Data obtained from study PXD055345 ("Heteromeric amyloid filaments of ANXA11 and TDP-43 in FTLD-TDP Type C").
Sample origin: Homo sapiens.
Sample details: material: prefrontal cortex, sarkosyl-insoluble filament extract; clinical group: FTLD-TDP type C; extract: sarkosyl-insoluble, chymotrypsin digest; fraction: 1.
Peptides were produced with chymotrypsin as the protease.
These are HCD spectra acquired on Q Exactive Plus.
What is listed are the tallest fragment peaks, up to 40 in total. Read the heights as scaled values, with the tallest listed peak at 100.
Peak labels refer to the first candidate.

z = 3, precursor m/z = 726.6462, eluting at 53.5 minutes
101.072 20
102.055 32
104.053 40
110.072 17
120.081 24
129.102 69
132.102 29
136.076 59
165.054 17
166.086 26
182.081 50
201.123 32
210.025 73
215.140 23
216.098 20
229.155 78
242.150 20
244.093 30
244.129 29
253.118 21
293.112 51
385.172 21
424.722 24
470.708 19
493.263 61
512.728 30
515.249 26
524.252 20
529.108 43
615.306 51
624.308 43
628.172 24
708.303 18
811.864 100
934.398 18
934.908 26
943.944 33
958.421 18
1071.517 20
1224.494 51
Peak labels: 182.081 y1, 493.263 b4, 524.252 b10^2, 624.308 b12^2, 811.864 b15^2, 934.398 b17^2, 293.112 y2-H2O, 515.249 b10-H2O^2, 615.306 b12-H2O^2, 101.072 imm Q, 102.055 imm E, 104.053 imm M, 110.072 imm H, 136.076 imm Y
Rank 1: ARQHPPADSSVTMEDMNEY [fairly high]
Mods: none; Formula: C89H136N26O34S2; Calculated monoisotopic mass: 2176.9154 Da; Precursor mass error: +0.6 ppm; Explained intensity: 42%; Bonds covered: 6 of 18; Protein match: Heterogeneous nuclear ribonucleoprotein D-like (HNRNPDL, O14979); Position in protein: 108-126; Observed mass: 2176.917 Da; Specificity: one end was not made by the enzyme